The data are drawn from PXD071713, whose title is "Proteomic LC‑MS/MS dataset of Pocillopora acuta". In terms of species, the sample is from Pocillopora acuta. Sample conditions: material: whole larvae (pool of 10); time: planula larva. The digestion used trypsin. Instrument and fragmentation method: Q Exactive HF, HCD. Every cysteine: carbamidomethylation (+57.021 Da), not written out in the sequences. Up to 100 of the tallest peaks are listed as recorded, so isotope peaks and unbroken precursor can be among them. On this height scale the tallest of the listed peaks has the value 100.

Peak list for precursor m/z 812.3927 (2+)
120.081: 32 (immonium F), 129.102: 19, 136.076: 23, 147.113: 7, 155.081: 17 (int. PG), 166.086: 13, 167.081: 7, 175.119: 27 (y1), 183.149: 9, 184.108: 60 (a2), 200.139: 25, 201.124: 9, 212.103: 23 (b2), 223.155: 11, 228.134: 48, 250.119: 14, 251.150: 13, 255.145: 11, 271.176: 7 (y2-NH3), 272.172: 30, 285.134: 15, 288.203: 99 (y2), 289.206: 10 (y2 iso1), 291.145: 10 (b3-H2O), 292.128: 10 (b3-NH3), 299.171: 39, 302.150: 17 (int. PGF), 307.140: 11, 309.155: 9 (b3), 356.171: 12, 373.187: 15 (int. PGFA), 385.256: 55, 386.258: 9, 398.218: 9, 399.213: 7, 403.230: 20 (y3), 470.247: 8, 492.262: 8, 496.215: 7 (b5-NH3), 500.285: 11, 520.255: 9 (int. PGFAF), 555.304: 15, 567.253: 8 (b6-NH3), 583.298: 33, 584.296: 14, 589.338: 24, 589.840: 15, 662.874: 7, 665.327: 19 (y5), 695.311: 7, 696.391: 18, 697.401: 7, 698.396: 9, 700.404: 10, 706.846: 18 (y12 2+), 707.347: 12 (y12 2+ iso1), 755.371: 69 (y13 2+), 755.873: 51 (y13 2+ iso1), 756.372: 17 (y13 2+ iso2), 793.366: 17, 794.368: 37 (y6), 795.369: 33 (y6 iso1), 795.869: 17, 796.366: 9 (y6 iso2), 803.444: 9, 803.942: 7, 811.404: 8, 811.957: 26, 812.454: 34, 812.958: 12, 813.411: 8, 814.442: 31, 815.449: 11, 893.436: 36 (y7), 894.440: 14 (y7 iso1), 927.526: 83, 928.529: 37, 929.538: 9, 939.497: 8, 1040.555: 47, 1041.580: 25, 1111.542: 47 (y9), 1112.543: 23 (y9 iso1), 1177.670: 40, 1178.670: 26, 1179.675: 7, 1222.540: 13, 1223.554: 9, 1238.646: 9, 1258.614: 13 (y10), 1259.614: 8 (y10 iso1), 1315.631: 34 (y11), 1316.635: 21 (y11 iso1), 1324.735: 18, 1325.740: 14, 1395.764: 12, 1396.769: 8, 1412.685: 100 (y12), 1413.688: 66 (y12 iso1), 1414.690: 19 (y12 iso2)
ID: NPPGFAFVEFDDLR 0.99
Modified residues: none
Calculated monoisotopic mass: 1622.7729 Da
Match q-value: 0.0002